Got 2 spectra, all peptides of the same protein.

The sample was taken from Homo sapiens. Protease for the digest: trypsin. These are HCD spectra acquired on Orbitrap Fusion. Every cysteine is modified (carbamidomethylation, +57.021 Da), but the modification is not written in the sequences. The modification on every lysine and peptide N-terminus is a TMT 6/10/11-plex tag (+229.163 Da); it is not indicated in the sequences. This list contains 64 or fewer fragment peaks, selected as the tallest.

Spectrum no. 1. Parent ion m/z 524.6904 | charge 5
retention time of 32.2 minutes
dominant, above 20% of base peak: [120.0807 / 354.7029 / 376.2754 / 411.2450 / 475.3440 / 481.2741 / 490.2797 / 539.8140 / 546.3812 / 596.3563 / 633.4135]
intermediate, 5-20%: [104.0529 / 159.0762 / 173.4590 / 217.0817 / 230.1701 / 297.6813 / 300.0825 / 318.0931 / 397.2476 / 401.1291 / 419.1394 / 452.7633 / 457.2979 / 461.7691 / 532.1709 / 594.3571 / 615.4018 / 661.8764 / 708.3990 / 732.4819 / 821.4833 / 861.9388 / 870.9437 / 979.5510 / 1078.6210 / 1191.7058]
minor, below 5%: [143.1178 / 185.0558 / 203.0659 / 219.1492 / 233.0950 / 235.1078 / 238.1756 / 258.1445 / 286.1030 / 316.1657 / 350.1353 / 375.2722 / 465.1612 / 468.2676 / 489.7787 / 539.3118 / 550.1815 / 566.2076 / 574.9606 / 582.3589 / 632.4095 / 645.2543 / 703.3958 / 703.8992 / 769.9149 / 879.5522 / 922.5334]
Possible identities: {"NLHNITGVLMTDSDFVSAVK": "99%"}
Peak assignments: 104.05 = imm M, 120.08 = imm F, 159.08 = int(TG), 185.06 = int(DS-H2O), 203.07 = int(DS), 217.08 = int(TD), 230.17 = intact tag, 233.10 = int(MT), 238.18 = y2++, 258.14 = int(TGV), 297.68 = b3++, 300.08 = int(DSD-H2O), 318.09 = int(DSD), 350.14 = int(SDF), 354.70 = b4++, 376.28 = y1, 411.25 = b5++, 419.14 = int(TDSD), 452.76 = b6-H2O++, 457.30 = b2, 461.77 = b6++, 465.16 = int(DSDF), 475.34 = y2, 481.27 = b7-H2O++, 490.28 = b7++, 539.81 = b8++, 546.38 = y3, 594.36 = b3, 596.36 = b9++, 615.40 = y4-H2O, 633.41 = y4, 661.88 = b10++, 703.40 = b11-H2O++, 703.90 = b11-H2O++ 13C, 708.40 = b4, 732.48 = y5, 769.91 = b12++, 821.48 = b5, 861.94 = b14-H2O++, 870.94 = b14++, 879.55 = y6, 922.53 = b6, 979.55 = b7, 1078.62 = b8, 1191.71 = b9

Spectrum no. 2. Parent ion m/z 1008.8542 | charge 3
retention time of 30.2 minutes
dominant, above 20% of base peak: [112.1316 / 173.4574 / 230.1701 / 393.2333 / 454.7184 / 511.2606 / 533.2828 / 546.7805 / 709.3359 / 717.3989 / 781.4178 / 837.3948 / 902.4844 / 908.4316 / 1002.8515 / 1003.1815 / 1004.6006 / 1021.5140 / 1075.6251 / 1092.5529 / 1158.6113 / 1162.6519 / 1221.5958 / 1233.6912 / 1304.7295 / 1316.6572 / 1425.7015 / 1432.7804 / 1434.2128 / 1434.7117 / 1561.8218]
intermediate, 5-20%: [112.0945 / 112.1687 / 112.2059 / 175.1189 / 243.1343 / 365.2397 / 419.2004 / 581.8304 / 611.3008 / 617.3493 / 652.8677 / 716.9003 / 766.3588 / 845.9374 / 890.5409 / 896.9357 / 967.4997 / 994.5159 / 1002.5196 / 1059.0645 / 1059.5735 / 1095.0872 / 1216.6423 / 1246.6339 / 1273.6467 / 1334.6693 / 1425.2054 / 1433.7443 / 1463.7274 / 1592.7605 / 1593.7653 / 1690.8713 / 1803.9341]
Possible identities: {"YSNDGAALAELEEQAASANKPNFR": "99%"}
Peak assignments: 175.12 = y1, 230.17 = intact tag, 243.13 = int(EL), 365.24 = a1, 393.23 = b1, 419.20 = y3-NH3, 533.28 = y4, 581.83 = y8++, 617.35 = y9++, 652.87 = y10++, 709.34 = b4, 716.90 = y11++, 717.40 = y11++ 13C, 766.36 = b5, 781.42 = y12++, 837.39 = b6, 845.94 = y13++, 890.54 = y5, 902.48 = y14++, 908.43 = b7, 1002.52 = y16++, 1002.85 = p-H2O+++, 1003.18 = p-NH3+++, 1021.51 = b8, 1059.06 = y17++, 1059.57 = y17++ 13C, 1075.63 = y7, 1092.55 = b9, 1158.61 = y20++, 1162.65 = y8, 1221.60 = b10, 1233.69 = y9, 1246.63 = b20++, 1304.73 = y10, 1316.66 = y23++, 1334.67 = b11, 1432.78 = y11, 1463.73 = b12, 1561.82 = y12, 1592.76 = b13, 1593.77 = b13 13C, 1690.87 = y13

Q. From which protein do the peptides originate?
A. A-kinase anchor protein 4 (AKAP4, Q5JQC9).

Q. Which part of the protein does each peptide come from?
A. NLHNITGVLMTDSDFVSAVK (389-408), YSNDGAALAELEEQAASANKPNFR (714-737).

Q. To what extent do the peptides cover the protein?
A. 44 of 854 amino acid residues (5%).